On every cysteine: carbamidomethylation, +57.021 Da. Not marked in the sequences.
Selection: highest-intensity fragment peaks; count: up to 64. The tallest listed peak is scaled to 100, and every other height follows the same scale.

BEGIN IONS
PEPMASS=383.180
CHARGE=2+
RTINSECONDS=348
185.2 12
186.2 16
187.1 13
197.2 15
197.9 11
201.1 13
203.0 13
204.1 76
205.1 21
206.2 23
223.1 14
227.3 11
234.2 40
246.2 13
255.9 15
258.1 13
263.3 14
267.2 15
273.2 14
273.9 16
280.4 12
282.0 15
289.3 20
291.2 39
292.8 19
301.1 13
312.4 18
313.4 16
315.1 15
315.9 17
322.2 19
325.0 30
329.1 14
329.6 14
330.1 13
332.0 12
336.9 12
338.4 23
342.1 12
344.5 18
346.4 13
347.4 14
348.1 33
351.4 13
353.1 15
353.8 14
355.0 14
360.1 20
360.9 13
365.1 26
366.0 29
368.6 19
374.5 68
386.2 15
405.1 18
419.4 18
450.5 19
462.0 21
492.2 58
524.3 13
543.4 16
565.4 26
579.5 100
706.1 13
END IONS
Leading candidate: WSSGGSGK 0.99
Modified residues: none | Bond coverage: 5 of 7 | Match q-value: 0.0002 | Organism: Mus musculus | Neutral mass: 764.345 Da
Fragment matches: {"y2": 204.1, "y3": 291.2, "y4": 348.1, "p-H2O 2+": 374.5, "y5": 405.1, "y6": 492.2}

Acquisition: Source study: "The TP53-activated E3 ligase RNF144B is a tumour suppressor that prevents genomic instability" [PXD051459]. Origin (species): Mus musculus. Digestion was done with trypsin. Fragmentation was carried out by HCD, with Orbitrap Eclipse as the instrument. Low-resolution MS/MS; allow 0.5 m/z on fragment masses.